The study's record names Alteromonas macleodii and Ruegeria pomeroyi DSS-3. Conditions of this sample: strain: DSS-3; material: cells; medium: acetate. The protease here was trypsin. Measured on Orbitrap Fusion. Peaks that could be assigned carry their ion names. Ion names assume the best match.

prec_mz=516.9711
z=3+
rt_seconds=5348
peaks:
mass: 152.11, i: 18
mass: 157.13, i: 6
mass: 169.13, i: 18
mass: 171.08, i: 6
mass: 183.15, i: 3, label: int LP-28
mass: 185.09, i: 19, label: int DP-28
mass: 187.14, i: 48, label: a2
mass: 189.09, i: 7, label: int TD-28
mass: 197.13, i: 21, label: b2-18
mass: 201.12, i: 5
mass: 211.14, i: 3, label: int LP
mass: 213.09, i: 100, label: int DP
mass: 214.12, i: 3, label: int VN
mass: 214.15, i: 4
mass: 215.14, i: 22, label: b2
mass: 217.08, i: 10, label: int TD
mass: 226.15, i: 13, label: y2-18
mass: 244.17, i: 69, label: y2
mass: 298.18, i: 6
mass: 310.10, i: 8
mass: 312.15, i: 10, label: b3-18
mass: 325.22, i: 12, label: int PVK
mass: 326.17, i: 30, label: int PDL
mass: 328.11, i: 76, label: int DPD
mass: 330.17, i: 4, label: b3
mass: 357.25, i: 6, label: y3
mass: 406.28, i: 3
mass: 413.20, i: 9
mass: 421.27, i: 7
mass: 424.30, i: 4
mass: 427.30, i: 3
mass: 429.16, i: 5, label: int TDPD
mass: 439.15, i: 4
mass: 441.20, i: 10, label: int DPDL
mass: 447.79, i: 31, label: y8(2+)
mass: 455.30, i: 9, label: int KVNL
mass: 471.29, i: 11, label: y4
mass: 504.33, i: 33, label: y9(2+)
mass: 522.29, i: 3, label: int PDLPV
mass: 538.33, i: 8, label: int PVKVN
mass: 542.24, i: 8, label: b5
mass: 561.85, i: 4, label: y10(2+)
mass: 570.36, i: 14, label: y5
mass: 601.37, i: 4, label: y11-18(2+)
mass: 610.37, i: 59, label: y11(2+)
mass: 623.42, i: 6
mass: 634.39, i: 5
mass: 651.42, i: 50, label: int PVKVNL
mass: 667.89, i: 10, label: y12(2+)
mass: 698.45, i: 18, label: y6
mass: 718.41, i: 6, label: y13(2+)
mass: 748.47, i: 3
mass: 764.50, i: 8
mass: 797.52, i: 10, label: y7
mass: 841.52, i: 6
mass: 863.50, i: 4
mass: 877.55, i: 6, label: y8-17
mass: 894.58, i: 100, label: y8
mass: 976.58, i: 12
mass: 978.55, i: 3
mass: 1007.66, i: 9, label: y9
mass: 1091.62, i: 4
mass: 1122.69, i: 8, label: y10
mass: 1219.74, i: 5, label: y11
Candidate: LTDPDLPVKVNLPK
Probability: 99%
Also possible: none
PTMs: none | Monoisotopic mass: 1547.8923 Da | Intensity explained: 85% | Protein: Electron transfer flavoprotein-ubiquinone oxidoreductase (SPO0316, Q5LXA0) | Protein's organism: Ruegeria pomeroyi